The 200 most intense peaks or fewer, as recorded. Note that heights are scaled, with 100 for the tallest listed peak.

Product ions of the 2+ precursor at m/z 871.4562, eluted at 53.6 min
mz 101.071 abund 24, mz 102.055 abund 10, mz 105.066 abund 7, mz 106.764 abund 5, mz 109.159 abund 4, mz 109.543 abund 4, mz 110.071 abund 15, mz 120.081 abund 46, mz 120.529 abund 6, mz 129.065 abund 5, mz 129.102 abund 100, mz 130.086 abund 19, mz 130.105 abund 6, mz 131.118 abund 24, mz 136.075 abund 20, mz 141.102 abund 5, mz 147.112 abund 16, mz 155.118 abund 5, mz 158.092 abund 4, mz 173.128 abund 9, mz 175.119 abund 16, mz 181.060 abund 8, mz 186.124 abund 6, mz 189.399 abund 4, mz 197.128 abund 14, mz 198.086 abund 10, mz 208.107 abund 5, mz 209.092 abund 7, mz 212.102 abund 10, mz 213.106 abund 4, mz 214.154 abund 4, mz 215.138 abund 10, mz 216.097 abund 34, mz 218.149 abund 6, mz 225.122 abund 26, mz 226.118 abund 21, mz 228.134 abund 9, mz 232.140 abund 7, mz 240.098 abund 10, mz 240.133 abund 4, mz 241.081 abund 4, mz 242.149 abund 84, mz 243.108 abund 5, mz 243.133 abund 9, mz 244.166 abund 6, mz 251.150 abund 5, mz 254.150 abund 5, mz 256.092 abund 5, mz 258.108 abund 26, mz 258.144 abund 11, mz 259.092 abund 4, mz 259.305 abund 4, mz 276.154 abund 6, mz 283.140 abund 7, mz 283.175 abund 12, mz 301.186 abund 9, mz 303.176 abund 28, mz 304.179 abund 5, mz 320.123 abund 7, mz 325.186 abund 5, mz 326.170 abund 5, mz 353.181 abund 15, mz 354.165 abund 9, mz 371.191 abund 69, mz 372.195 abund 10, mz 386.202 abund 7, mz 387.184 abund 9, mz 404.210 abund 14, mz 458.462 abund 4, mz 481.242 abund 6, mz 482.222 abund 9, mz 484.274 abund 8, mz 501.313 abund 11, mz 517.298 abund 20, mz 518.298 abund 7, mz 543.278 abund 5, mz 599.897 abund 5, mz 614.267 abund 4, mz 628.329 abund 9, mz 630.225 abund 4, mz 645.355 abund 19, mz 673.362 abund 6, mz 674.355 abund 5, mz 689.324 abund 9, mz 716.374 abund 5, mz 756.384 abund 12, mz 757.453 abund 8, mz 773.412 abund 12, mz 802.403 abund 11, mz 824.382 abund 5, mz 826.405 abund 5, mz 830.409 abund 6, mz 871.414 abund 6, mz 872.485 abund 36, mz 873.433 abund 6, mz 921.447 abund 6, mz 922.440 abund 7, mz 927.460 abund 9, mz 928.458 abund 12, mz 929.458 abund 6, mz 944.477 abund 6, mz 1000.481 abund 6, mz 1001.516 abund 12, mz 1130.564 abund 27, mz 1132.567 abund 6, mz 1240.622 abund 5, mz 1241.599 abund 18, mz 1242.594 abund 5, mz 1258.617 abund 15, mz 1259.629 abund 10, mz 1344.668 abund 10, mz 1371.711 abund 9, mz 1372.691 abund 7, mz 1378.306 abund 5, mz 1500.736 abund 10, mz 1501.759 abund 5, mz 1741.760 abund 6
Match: IQELQEEVQQLQEK (prob. 0.90)
Elemental formula: C74H124N20O28
Precursor error: +4.9 ppm
Source protein: Centrosomal protein of 135 kDa (Cep135, Q6P5D4)
Location: 206-219
Order not shown by the fragments: I1-Q2, E7-V8
Ion assignments: 129.102: y1-H2O; 242.149: b2; 371.191: b3; 1130.564: y9; 225.122: b2-NH3; 101.071: imm. Q; 517.298: y4; 645.355: y5; 130.086: y1-NH3; 1241.599: y10-NH3; 147.112: y1; 1258.617: y10; 353.181: b3-H2O; 404.210: y3; 773.412: y6; 756.384: y6-NH3; 1001.516: y8; 258.144: y2-H2O; 1259.629: y10+i; 102.055: imm. E; 372.195: b3+i; 1500.736: y12; 387.184: y3-NH3; 354.165: b3-NH3; 628.329: y5-NH3; 1371.711: y11; 484.274: b4; 518.298: y4+i; 386.202: y3-H2O; 130.105: y1-H2O+i; 276.154: y2; 1240.622: y10-H2O; 1242.594: y10-NH3+i; 214.154: a2

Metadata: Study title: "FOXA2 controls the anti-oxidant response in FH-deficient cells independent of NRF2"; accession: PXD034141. Sample species: Mus musculus. The sample: strain: Fh1fl/fl cell line; material: cells; genotype: wild type (Fh1 floxed); time: 48 hours culture; extract: RIME immunoprecipitation, on-bead tryptic digest. The proteins had been digested by trypsin. Mass spectrometer: Q Exactive HF. Fragmentation method: HCD.